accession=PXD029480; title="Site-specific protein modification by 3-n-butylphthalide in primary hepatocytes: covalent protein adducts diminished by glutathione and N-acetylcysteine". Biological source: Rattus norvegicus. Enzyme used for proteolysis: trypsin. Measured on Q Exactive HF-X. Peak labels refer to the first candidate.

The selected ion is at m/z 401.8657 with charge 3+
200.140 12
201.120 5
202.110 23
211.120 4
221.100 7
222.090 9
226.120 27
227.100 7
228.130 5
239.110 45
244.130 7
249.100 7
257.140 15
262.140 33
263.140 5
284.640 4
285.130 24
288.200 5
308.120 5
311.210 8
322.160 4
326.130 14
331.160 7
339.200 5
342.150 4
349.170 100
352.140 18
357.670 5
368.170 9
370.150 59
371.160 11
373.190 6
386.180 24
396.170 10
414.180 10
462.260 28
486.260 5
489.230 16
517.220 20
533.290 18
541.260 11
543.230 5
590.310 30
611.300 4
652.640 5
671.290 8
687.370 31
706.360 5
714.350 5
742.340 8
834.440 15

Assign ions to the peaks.
y2 +DK at 262.14, y3 +S at 349.17, y4 +I at 462.26, y5 +A at 533.29, y6 +G at 590.31, y7 +P at 687.37, y8 +F at 834.44, y9^2 +H at 486.26, b3 +MTH at 370.15, b4 +F at 517.22, b6 +PG at 671.29, b7 +A at 742.34, y2-H2O at 244.13, y3-H2O at 331.16, b3-H2O at 352.14, a4 at 489.23, internal PGA at 226.12, internal PGAI at 339.20, internal THF-H2O at 368.17, internal THF at 386.18, internal PGAISD at 541.26

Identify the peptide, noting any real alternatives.
MTHFPGAISDK - very high, 99%

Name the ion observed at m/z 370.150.
m/z 370.150: b3, the first 3 residues (MTH), charge 1+.

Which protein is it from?
D-beta-hydroxybutyrate dehydrogenase, mitochondrial (Bdh1, P29147), residues 329 to 339.